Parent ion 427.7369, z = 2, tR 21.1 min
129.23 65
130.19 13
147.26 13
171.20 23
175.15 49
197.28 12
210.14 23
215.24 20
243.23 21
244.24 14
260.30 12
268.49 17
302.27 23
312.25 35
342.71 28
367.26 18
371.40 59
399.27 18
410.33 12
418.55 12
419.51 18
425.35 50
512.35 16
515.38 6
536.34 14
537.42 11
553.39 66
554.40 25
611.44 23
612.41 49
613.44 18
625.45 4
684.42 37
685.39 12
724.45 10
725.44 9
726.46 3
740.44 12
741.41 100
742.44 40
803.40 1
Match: LGMQLHR (confident)
Modified residues: none
Chemical formula: C36H63N13O9S
Theoretical neutral mass: 853.4592 Da
Mass error: +0.0 ppm
Backbone bonds with an ion: 6 of 6
Stretches of unproven order: none
Labelled peaks: b2 at 171.20 | y1 at 175.15 | b3 at 302.27 | y2 at 312.25 | y5^2 at 342.71 | y6^2 at 371.40 | y3 at 425.35 | a5 at 515.38 | y4-NH3 at 536.34 | y4 at 553.39 | y4 M+1 at 554.40 | y5 at 684.42 | y5 M+1 at 685.39 | y6-NH3 at 724.45 | y6 at 741.41 | y6 M+1 at 742.44

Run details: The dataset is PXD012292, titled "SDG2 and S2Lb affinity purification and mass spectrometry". Derived from Arabidopsis thaliana. Sample conditions: material: seedlings; time: 10 days old. The peptides come from proteins digested with trypsin. For these measurements the instrument was Orbitrap Fusion. Expect fragment mass errors of up to 0.5 m/z.